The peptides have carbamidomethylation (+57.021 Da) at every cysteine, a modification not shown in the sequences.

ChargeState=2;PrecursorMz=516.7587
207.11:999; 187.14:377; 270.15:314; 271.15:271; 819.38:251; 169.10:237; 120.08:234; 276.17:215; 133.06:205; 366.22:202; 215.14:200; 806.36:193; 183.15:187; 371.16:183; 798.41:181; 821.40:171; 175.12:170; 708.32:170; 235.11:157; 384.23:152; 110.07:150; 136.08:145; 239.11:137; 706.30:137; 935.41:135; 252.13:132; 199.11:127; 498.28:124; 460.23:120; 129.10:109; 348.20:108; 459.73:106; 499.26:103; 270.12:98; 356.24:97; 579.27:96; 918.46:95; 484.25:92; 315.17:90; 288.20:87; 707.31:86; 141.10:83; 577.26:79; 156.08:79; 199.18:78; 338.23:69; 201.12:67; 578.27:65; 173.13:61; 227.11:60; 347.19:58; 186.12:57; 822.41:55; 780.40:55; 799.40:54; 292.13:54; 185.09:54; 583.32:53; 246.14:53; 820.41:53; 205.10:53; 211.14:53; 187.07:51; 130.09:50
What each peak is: y(1) +N (133.06), y(2) +H (270.12), y(3) +T (371.16), y(4) +I (484.25), y(5) +V (583.32), y(8) +GSA (798.41), b(2) +SF (235.11), b(3) +G (292.13), y(8)-H2O (780.40), a(2) (207.11), internal GSAV (315.17), Imm-H (110.07), Imm-F (120.08)
Proposed sequence: SFGSAVITHN
Assignment confidence: firm
PTMs: none
Formula: C45H69N13O15
Theoretical neutral mass: 1031.5036 Da
Precursor error: -0.7 ppm
Bonds covered: 7 of 9
Source protein: Aquaporin-1 (AQP1, P29972)
Observed mass: 1031.503 Da
Peptide ends: one end was not made by the enzyme
Residues whose order the peaks leave open: S1-F2, S4-A5

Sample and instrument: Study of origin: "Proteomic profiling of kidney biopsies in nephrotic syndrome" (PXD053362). The sample material stems from Homo sapiens. The sample: material: laser-microdissected kidney biopsy tissue (FFPE); clinical group: idiopathic nephrotic syndrome. The peptides come from proteins digested with trypsin. Mass spectrometer Orbitrap Exploris 480, fragmentation HCD.